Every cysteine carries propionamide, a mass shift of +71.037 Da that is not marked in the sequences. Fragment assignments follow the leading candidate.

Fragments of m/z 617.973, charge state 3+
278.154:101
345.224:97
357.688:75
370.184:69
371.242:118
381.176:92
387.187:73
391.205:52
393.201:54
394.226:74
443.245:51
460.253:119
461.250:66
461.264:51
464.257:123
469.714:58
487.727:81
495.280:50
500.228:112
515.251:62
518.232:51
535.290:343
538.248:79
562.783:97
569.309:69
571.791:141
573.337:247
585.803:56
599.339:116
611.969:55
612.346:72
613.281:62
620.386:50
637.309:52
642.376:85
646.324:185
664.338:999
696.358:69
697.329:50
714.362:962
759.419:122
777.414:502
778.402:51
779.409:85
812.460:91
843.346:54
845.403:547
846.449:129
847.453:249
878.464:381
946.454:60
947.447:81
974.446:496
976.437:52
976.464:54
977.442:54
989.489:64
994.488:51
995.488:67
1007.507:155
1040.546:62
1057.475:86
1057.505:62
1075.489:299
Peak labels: y2 = 278.154, y4 = 464.257, y5 = 535.290, y6 = 664.338, y7 = 777.414, y8 = 878.464, y9 = 1007.507, b3 = 371.242, b5 = 599.339, b6 = 714.362, b6²⁺ = 357.688, b7 = 845.403, b8 = 974.446, b8²⁺ = 487.727, b9 = 1075.489, b9²⁺ = 538.248, y6-H2O = 646.324, y7-H2O = 759.419, y9-H2O = 989.489, b6-H2O = 696.358, b6-NH3 = 697.329, b9-H2O = 1057.475, a8 = 946.454, p-H2O³⁺ = 611.969, int. EASV = 387.187, int. RPMD = 500.228
ID: TIRPMDMETIEASVMK [0.99]
Matched intensity: 67% | Cleavages seen: 10 of 15 | From protein: Pyruvate dehydrogenase E1 component subunit beta, mitochondrial (PDHB, P11177) | Protein positions: 270-285 | Protein's organism: Homo sapiens | Measured neutral mass: 1850.897 Da | Order not shown by the fragments: T1-R3, P4-M5, S13-V14, M15-K16

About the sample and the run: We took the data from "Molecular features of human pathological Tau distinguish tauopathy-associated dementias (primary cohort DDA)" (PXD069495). Biological source: Homo sapiens. Experimental condition: material: cerebral cortex; clinical group: chronic traumatic encephalopathy; extract: sarkosyl-insoluble fraction. For digestion, trypsin was used. Spectrometer: timsTOF Pro.